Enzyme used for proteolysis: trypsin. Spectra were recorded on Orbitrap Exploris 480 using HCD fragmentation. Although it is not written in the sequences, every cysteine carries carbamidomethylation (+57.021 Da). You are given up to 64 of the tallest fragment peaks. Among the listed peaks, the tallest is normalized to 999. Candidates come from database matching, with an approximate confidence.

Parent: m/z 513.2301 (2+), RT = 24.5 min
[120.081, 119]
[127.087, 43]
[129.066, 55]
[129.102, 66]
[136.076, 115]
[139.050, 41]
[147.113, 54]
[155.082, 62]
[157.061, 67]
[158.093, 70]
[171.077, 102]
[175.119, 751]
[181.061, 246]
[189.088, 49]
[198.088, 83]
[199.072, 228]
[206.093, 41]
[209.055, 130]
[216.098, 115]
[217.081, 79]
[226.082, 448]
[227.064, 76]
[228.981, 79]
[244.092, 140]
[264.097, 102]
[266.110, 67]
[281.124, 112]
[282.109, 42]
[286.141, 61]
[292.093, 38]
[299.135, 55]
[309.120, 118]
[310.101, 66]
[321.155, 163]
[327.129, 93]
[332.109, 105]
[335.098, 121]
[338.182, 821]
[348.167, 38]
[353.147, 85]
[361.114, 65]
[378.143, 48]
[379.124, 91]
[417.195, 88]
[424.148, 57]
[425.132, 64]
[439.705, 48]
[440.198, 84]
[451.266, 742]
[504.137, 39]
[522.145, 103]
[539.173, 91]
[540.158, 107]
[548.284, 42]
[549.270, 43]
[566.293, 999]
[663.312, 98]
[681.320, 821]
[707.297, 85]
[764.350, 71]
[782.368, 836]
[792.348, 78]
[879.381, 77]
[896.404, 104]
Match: ENTDDLYR
P(correct): 99%
PTMs: none
Theoretical neutral mass: 1024.4462 Da
Error: -0.5 ppm
Intensity explained: 71%
Cleavages seen: 7 of 7
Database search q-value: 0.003
Neutral mass: 1024.446 Da
Order not fixed by the main ion series: none
Peak identities: 566.293 is y4 | 782.368 is y6 | 338.182 is y2 | 681.320 is y5 | 175.119 is y1 | 451.266 is y3 | 226.082 is b2-H2O | 199.072 is int. TD-H2O | 321.155 is y2-NH3 | 244.092 is b2 | 136.076 is Y immonium | 216.098 is a2 | 332.109 is int. TDD | 896.404 is y7 | 663.312 is y5-H2O | 327.129 is b3-H2O | 440.198 is y7-NH3(2+) | 217.081 is int. TD | 879.381 is y7-NH3 | 227.064 is b2-NH3 | 764.350 is y6-H2O | 158.093 is y1-NH3 | 189.088 is int. TD-CO | 439.705 is y7-H2O(2+) | 549.270 is y4-NH3 | 548.284 is y4-H2O